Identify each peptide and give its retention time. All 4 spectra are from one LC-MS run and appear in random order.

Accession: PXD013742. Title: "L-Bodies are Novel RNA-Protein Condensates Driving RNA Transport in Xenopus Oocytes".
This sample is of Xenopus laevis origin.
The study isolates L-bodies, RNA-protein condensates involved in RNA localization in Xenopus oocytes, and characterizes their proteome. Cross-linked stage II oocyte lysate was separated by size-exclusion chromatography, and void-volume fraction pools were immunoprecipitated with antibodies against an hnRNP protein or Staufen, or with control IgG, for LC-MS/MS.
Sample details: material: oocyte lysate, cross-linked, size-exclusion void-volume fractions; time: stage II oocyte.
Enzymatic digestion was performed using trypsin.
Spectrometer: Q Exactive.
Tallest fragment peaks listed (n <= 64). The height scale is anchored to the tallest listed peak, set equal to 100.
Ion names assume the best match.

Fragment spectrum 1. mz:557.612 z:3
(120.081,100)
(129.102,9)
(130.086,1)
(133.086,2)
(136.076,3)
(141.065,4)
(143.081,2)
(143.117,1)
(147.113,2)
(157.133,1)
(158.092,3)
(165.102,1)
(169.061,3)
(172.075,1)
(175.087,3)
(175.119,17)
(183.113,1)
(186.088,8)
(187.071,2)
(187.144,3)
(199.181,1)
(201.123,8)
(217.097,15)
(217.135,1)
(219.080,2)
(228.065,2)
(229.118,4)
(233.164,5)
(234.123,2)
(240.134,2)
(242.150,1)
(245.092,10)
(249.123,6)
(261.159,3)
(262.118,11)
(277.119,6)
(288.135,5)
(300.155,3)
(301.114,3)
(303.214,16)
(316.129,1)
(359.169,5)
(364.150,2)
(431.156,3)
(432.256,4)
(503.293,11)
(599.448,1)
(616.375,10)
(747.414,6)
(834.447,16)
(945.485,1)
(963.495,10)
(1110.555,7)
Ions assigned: imm. F = 120.08; y1-NH3 = 158.09; y1 = 175.12; internal-NA = 186.09; internal-AD = 187.07; internal-DI-CO = 201.12; internal-SM = 219.08; internal-DI = 229.12; internal-IF-CO = 233.16; a2 = 234.12; b2-NH3 = 245.09; internal-FE-CO = 249.12; internal-IF = 261.16; b2 = 262.12; internal-FE = 277.12; internal-ADI = 300.16; internal-NAD = 301.11; y2 = 303.21; b3-NH3 = 316.13; internal-FES = 364.15; b4-NH3 = 431.16; y3 = 432.26; y4 = 503.29; y5 = 616.38; y6 = 747.41; y7 = 834.45; y8-H2O = 945.49; y8 = 963.50; y9 = 1110.56
Call: FNADIFESMLAEKR [0.99]
Retention time: 54.3 min

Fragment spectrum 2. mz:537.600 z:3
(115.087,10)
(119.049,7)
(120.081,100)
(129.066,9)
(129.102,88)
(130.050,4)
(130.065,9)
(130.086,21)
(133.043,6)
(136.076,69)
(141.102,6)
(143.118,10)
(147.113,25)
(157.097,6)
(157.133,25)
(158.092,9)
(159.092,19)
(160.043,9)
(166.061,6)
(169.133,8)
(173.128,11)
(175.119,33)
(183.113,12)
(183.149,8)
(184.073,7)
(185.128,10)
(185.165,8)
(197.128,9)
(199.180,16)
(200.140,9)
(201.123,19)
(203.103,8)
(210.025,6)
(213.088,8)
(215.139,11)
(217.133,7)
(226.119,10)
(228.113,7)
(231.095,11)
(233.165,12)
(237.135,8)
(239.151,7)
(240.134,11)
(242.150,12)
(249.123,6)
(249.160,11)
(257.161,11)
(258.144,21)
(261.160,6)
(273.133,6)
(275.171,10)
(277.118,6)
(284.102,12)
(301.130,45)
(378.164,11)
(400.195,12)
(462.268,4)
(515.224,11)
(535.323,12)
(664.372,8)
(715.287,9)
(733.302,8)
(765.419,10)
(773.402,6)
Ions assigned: imm. F = 120.08; y1-H2O = 129.10; y1-NH3 = 130.09; imm. Y = 136.08; y1 = 147.11; y2-H2O = 257.16; y2-NH3 = 258.14; a2 = 273.13; y2 = 275.17; b2 = 301.13; internal-TEF = 378.16; b3 = 400.20; b4 = 515.22; y4 = 535.32; y5 = 664.37; b6-H2O = 715.29; b6 = 733.30; y6 = 765.42
Call: YHVDMSLTEFIQK [0.99]
Retention time: 48.5 min

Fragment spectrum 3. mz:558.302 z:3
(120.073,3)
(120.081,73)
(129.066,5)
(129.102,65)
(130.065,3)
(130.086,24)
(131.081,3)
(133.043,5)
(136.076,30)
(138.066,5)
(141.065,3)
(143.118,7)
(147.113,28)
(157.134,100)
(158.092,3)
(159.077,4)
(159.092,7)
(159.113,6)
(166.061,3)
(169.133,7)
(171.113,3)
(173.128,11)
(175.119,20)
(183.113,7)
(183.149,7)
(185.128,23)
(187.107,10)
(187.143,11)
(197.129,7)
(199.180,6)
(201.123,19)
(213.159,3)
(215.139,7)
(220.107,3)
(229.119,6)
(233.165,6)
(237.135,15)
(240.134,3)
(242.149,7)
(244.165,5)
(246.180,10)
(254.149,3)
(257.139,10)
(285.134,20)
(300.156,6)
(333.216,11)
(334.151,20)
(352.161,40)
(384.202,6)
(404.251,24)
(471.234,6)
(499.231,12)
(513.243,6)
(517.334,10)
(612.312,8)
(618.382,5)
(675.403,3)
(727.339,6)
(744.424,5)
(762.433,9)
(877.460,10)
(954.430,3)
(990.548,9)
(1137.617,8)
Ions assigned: imm. F = 120.08; y1-H2O = 129.10; y1-NH3 = 130.09; internal-GT-CO = 131.08; internal-GT-H2O = 141.07; y1 = 147.11; a2 = 157.13; internal-GT = 159.08; internal-SV-CO = 159.11; b2 = 185.13; internal-SV = 187.11; internal-TI-CO = 187.14; internal-TI-H2O = 197.13; internal-LD-CO = 201.12; internal-TI = 215.14; internal-LD = 229.12; internal-VH = 237.14; y2 = 246.18; internal-HF-CO = 257.14; internal-HF = 285.13; b3 = 300.16; y3 = 333.22; internal-DVH = 352.16; internal-VHF = 384.20; y4 = 404.25; internal-DVHF = 499.23; internal-HFLD = 513.24; y5 = 517.33; y6 = 618.38; y7 = 675.40; y8-H2O = 744.42; y8 = 762.43; y9 = 877.46; y10 = 990.55; y11 = 1137.62
Call: ALDVHFLDSGTIASVK [0.99]
Retention time: 47.7 min

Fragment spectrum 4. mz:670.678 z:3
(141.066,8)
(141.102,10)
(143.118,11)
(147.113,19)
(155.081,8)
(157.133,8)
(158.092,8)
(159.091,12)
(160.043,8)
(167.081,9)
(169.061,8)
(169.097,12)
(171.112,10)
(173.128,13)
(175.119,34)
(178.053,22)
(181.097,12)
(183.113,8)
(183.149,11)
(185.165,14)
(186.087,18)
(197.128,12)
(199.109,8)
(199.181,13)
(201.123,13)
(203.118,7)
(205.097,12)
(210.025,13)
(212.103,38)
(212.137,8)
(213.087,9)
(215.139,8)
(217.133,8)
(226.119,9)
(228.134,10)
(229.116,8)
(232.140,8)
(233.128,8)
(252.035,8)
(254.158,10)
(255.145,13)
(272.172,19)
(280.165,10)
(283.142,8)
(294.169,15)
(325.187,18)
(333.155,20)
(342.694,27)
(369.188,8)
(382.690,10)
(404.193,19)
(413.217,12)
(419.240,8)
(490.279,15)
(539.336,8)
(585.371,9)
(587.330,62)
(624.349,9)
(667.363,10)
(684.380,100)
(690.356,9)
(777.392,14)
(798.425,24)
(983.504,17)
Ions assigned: internal-AP-CO = 141.10; internal-GL-CO = 143.12; y1-NH3 = 158.09; internal-AP = 169.10; internal-GL = 171.11; y1 = 175.12; internal-GQ = 186.09; b2 = 205.10; internal-PN = 212.10; internal-NI = 228.13; y2-NH3 = 255.15; y2 = 272.17; internal-APN = 283.14; y5^2+ = 294.17; internal-PNI = 325.19; b3 = 333.16; y6^2+ = 342.69; b4 = 404.19; internal-PPAF = 413.22; y3 = 419.24; y4 = 490.28; y5 = 587.33; y6-NH3 = 667.36; y6 = 684.38; y7 = 798.43; y10 = 983.50
Call: FGQAPNIEGLGGANPPAFPR [0.99]
Retention time: 48.2 min